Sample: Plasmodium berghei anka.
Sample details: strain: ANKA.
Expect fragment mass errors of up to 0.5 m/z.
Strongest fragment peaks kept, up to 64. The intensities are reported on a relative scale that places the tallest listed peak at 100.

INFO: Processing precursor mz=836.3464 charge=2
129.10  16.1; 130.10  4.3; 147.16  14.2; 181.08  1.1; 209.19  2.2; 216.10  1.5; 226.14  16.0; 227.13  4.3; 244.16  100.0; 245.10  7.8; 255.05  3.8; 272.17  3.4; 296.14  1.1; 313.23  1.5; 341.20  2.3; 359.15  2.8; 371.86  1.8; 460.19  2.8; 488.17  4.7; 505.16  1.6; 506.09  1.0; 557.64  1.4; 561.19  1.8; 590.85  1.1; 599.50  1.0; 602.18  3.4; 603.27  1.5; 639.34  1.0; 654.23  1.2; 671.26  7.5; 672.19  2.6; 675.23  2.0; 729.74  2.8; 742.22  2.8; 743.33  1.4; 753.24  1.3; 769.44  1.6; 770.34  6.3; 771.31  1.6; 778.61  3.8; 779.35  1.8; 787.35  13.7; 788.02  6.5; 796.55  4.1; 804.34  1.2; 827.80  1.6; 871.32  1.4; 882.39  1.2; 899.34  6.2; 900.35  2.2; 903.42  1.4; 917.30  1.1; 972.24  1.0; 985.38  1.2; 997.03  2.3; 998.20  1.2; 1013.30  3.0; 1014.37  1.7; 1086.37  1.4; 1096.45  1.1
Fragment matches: y(1)+ (147.16), y(2)+ (244.16), b(2)+ (272.17), b(4)+ (488.17), b(5)+ (602.18), y(1)-H2O+ (129.10), y(2)-H2O+ (226.14), y(13)-H3PO4++ (729.74), b(2)-NH3+ (255.05), b(6)-H3PO4+ (671.26), b(7)-H3PO4+ (770.34), b(8)-H3PO4+ (899.34), b(9)-H3PO4+ (1013.30), b(5)+ iso1 (603.27), b(6)-H3PO4+ iso1 (672.19), b(7)-H3PO4+ iso1 (771.31), b(8)-H3PO4+ iso1 (900.35), b(9)-H3PO4+ iso1 (1014.37)
Best hit: DRSENS[+79.9663]VENTTDPK
ID confidence: 98%
Modified residues: phosphorylation on S6
Molecular formula: C62H103N20O32P
Theoretical neutral mass: 1670.6785 Da
Matched intensity: 67%
Cleavages seen: 5 of 13
Observed mass: 1670.678 Da